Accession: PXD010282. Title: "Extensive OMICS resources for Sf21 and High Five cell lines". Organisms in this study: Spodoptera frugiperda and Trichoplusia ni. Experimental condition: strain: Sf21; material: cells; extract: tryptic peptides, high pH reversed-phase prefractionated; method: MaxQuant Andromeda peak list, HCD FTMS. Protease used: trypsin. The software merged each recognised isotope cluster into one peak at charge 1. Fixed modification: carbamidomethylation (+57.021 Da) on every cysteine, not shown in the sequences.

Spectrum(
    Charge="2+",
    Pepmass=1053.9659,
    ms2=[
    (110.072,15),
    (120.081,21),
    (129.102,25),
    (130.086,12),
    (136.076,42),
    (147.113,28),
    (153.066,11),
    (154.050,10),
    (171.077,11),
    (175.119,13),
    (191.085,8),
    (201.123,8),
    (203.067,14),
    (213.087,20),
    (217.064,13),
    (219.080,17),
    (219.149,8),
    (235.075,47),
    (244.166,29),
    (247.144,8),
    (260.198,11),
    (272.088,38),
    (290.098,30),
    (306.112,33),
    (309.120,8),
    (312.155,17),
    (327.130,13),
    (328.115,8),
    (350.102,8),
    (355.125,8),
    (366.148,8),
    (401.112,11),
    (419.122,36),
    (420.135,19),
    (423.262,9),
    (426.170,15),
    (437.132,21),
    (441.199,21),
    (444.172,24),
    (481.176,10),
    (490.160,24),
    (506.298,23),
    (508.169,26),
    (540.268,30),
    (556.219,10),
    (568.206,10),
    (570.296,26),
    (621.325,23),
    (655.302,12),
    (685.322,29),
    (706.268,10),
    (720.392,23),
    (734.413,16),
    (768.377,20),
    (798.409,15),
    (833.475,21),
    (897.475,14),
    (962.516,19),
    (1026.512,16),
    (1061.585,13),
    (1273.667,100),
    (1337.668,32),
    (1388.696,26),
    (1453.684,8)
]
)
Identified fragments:
147.113: y1
260.198: y2
423.262: y3
570.296: y4
685.322: y5
798.409: y6
897.475: y7
1026.512: y8
1337.668: y11
203.067: b2
290.098: b3
437.132: b4
508.169: b5
129.102: y1-H2O
130.086: y1-NH3
506.298: y4-CH4SO
621.325: y5-CH4SO
734.413: y6-CH4SO
833.475: y7-CH4SO
962.516: y8-CH4SO
1061.585: y9-CH4SO
1273.667: y11-CH4SO
1388.696: y12-CH4SO
272.088: b3-H2O
419.122: b4-H2O
444.172: b5-CH4SO
490.160: b5-H2O
706.268: b7-CH4SO
306.112: internal SM(+15.99)A
312.155: internal PDV
328.115: internal DPD
350.102: internal DSM(+15.99)
366.148: internal M(+15.99)AF
441.199: internal PDVE
481.176: internal M(+15.99)AFD
540.268: internal PDVEV
120.081: F immonium
136.076: Y immonium
Best hit: SDSM(+15.99)AFDPDVEVIDM(+15.99)YLK (confidence 0.99)
Mods: oxidation on M4 and oxidation on M15
Formula: C91H139N19O34S2
Intensity explained: 70%
Measured neutral mass: 2105.917 Da